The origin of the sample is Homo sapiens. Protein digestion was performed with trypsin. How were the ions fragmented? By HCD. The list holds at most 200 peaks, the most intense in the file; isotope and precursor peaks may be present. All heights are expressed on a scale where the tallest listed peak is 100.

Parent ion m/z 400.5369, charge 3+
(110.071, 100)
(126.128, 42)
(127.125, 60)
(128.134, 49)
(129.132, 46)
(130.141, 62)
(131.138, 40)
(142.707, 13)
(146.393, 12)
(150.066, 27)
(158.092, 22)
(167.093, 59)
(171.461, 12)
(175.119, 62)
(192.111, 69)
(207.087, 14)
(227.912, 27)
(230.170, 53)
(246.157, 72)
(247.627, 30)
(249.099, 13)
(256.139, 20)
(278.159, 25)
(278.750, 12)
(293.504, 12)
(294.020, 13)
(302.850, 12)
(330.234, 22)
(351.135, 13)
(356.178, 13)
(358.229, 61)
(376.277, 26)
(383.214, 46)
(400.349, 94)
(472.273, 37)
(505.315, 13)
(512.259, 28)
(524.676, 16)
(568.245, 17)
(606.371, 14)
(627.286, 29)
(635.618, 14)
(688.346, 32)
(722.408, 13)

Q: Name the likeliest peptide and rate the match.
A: (tmt)-QNTDEHAR
Estimated confidence: 99%

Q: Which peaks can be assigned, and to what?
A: [(110.071, "imm H"), (246.157, "y2"), (192.111, "y3(2+)"), (130.141, "reporter ion"), (175.119, "y1"), (358.229, "b1"), (127.125, "reporter ion"), (230.170, "intact tag"), (128.134, "reporter ion"), (383.214, "y3"), (129.132, "reporter ion"), (126.128, "reporter ion"), (131.138, "reporter ion"), (472.273, "b2"), (688.346, "b4"), (247.627, "y4-H2O(2+)"), (627.286, "y5"), (512.259, "y4"), (158.092, "y1-NH3"), (330.234, "a1")]

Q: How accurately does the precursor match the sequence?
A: theoretical_mz=400.5371; error=-0.4 ppm.

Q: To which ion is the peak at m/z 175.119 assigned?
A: m/z 175.119 is y1: the last residue (R), charge 1+.

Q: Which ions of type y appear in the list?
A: y1, y2, y3, y4 and y5.